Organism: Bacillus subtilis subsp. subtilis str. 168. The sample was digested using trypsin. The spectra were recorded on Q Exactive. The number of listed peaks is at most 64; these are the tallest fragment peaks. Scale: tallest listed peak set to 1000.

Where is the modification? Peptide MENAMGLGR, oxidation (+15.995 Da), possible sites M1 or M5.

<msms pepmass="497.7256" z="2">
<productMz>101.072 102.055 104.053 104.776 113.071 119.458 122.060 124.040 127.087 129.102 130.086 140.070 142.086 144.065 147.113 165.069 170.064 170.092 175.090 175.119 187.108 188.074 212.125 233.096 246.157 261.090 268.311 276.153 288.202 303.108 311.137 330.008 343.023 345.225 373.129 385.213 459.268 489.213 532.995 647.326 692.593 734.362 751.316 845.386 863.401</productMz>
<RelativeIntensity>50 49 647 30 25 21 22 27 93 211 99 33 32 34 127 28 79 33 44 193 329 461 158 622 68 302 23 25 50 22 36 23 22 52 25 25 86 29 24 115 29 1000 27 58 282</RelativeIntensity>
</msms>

It is M5, and not M1, that fits b2 at 261.090, y7 at 734.362 and y8 at 863.401. M5 is the modified position, so the peptide reads MENAM[Oxidation]GLGR.

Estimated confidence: 0.85
Assignments:
102.06,imm. E
104.05,imm. M
175.12,y1
233.10,a2
261.09,b2
345.23,y3
489.21,precursor-NH3²⁺
734.36,y7
845.39,y8-H2O
863.40,y8